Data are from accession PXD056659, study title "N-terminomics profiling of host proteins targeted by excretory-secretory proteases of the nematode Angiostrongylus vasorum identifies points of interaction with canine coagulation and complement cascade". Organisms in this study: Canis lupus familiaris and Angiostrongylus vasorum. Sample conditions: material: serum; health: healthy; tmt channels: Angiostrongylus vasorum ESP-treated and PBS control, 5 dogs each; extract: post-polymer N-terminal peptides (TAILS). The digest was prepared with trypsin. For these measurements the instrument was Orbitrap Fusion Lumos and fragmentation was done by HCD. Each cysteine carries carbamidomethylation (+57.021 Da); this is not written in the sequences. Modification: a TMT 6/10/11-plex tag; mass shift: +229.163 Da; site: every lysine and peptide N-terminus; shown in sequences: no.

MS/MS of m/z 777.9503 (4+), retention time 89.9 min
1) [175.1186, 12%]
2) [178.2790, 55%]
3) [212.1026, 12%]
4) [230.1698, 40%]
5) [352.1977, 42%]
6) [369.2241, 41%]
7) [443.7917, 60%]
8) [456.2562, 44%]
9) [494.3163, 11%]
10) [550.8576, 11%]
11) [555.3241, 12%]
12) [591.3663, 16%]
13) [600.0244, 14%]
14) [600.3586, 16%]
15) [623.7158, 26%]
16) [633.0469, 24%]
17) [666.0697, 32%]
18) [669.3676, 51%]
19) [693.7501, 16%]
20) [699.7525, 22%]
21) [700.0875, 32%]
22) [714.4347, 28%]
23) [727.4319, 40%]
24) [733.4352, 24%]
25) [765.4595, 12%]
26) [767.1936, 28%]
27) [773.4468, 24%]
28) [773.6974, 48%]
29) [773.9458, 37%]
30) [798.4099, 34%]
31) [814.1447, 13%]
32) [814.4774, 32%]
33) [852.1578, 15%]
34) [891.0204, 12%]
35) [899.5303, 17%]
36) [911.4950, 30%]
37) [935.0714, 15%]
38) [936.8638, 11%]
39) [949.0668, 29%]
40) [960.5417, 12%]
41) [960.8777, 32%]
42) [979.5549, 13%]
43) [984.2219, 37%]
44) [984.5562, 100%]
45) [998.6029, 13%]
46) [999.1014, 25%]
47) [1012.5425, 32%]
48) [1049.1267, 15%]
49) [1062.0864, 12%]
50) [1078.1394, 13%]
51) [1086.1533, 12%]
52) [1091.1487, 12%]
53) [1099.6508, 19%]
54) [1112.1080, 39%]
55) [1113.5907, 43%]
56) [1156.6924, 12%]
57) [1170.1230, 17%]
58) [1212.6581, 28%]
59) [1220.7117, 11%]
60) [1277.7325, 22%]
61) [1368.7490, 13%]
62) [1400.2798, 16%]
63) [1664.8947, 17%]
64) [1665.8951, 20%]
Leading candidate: ALKDTLTSRPAQGVVTTLENVSPPR
P(correct): 99%
Other candidates: nothing close
Monoisotopic mass: 3107.7708 Da
Mass error: +0.4 ppm
Share of listed intensity explained: 69%
Bonds covered: 17 of 24
Order not fixed by the main ion series: L2-D4, T7-R9, P10-Q12
Matched peaks: 175.1186: y1, 230.1698: cleaved tag, 352.1977: y3-17, 369.2241: y3, 443.7917: b4^2, 456.2562: y4, 494.3163: b5^2, 550.8576: b6^2, 555.3241: y5, 600.0244: b13^3, 600.3586: b13^3 13C, 633.0469: b14^3, 666.0697: b15^3, 669.3676: y6, 699.7525: b16^3, 700.0875: b16^3 13C, 714.4347: b9-17^2, 733.4352: b17^3, 773.4468: precursor-18^4, 773.6974: precursor-17^4, 773.9458: precursor-17^4 13C, 798.4099: y7, 814.1447: b19^3, 814.4774: b19^3 13C, 852.1578: b20^3, 891.0204: b13-17^2, 899.5303: b13^2, 911.4950: y8, 936.8638: y24^3, 949.0668: b14^2, 998.6029: b15^2, 999.1014: b15^2 13C, 1012.5425: y9, 1049.1267: b16^2, 1099.6508: b17^2, 1112.1080: y21^2, 1113.5907: y10, 1212.6581: y11, 1220.7117: b19^2, 1277.7325: b20^2, 1368.7490: y13, 1664.8947: y16, 1665.8951: y16 13C